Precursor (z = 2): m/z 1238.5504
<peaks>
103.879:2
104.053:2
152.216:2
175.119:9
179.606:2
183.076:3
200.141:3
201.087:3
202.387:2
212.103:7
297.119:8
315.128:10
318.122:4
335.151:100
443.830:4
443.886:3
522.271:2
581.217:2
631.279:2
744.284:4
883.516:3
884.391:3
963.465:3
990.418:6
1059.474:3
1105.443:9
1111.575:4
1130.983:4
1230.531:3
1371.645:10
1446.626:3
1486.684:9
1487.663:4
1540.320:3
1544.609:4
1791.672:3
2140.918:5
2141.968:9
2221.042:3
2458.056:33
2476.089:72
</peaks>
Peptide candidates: {"EANIPNINTIPGDDVFYMDC(cam)R with a sodium ion in place of a proton (+21.982 Da); the site is not settled": "40%"}
Measured neutral mass: 2475.086 Da
Marked peaks: y2 at 335.151, parent at 2476.089, b13 at 1371.645, b3 at 315.128, b14 at 1486.684, y1 at 175.119, y8 at 1105.443, b19 at 2141.968, b3-H2O at 297.119, int(PN) at 212.103, y7 at 990.418, y5 at 744.284, y2-NH3 at 318.122, b2-H2O at 183.076, b2 at 201.087, y4 at 581.217, immonium M at 104.053

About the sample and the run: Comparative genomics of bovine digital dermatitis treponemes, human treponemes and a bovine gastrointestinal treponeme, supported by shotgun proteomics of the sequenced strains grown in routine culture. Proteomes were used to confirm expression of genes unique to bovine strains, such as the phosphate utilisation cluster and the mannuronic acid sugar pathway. Conditions of this sample: material: cell pellet. Proteins were digested with trypsin. The peptides were measured on Q Exactive.